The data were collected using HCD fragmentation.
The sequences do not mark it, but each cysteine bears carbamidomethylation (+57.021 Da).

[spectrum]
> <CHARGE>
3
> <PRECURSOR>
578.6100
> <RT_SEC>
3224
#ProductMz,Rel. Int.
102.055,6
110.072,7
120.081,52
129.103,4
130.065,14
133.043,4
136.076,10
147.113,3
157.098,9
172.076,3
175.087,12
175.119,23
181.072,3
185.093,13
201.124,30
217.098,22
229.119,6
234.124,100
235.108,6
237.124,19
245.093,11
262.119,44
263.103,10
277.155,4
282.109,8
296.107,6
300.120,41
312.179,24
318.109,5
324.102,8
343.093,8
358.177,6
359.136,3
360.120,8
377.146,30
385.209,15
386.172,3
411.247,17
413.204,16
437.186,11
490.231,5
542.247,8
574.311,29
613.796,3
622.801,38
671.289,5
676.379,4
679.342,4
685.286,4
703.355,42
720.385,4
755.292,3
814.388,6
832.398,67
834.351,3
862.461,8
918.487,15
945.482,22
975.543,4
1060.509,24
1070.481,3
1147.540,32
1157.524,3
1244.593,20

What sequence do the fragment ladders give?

The precursor m/z of 578.6100 at charge 3+ translates to a neutral mass of 1732.808 Da.

y ions read from the C-terminal end; the starting point is water plus a proton (19.018):
y1 175.119: +156.101 = R
y2 312.179: +137.060 = H
y3 411.247: +99.068 = V
y4 574.311: +163.064 = Y
y5 703.355: +129.044 = E
y6 832.398: +129.043 = E
y7 945.482: +113.084 = L/I
y8 1060.509: +115.027 = D
y9 1147.540: +87.031 = S
y10 1244.593: +97.053 = P
How far from the last y ion to MH+? 489.22 = an unassigned stretch

b series, read from the N-terminus, beginning at a proton (1.007):
b2 262.119: +261.112 = a gap (could be F + N, in either order)
b3 377.146: +115.027 = D
b4 490.231: +113.085 = L/I

What the steps support is [gap 261.112]DLPSDLEEYVHR; they leave the rest open. Read L as L or I.

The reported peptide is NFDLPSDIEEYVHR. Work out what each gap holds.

261.112: NF, 261.111 by calculation
The whole peptide comes to 1732.806 Da, against 1732.808 measured.

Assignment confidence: high, 99%
Labelled peaks:
- 175.119: y1
- 312.179: y2
- 411.247: y3
- 574.311: y4
- 703.355: y5
- 832.398: y6
- 945.482: y7
- 1060.509: y8
- 1147.540: y9
- 1244.593: y10
- 622.801: y10++
- 679.342: y11++
- 262.119: b2
- 377.146: b3
- 490.231: b4
- 814.388: y6-H2O
- 613.796: y10-H2O++
- 245.093: b2-NH3
- 359.136: b3-H2O
- 360.120: b3-NH3
- 234.124: a2
- 157.098: PS-CO internal
- 185.093: PS internal
- 201.124: DL-CO internal
- 229.119: DL internal
- 235.108: FD-CO internal
- 263.103: FD internal
- 282.109: PSD-H2O internal
- 300.120: PSD internal
- 413.204: DLPS internal
- 542.247: PSDIE internal
- 671.289: PSDIEE internal
- 102.055: immonium E
- 110.072: immonium H
- 120.081: immonium F
- 136.076: immonium Y